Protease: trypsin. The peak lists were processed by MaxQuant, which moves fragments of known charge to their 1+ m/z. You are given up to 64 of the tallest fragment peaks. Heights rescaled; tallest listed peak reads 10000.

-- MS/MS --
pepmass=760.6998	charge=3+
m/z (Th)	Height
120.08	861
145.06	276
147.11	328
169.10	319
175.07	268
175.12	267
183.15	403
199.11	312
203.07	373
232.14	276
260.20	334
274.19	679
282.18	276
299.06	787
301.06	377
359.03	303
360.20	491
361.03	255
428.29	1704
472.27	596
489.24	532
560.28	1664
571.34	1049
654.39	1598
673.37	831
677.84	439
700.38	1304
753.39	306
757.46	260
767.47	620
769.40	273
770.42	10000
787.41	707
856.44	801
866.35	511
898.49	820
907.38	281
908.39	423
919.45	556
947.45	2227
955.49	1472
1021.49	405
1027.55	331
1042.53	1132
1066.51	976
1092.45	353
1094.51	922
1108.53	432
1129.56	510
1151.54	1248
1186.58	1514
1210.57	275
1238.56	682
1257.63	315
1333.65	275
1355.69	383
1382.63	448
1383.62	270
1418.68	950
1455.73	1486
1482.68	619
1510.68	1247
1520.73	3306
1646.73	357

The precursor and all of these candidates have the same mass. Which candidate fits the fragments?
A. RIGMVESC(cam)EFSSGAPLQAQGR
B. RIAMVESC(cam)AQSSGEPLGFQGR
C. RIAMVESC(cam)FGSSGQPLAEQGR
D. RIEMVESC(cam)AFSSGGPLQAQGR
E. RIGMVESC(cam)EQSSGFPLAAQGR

C, namely RIAMVESC(cam)FGSSGQPLAEQGR.

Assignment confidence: 0.99
Marked peaks: 175.12 (y1+ +R), 232.14 (y2+ +G), 360.20 (y3+ +Q), 489.24 (y4+ +E), 560.28 (y5+ +A), 673.37 (y6+ +L), 770.42 (y7+ +P), 955.49 (y9+ +GQ), 1042.53 (y10+ +S), 1129.56 (y11+ +S), 1186.58 (y12+ +G), 1333.65 (y13+ +F), 472.27 (b4+), 571.34 (b5+ +V), 700.38 (b6+ +E), 787.41 (b7+ +S), 947.45 (b8+ +C(cam)), 1094.51 (b9+ +F), 1151.54 (b10+ +G), 1238.56 (b11+ +S), 1382.63 (b13+ +SG), 1510.68 (b14+ +Q), 753.39 (y7-NH3+), 769.40 (b7-H2O+), 919.45 (a8+), 1066.51 (a9+), 1210.57 (a11+), 1482.68 (a14+), 145.06 (GS internal), 175.07 (SS internal), 282.18 (PLA internal), 120.08 (immonium F)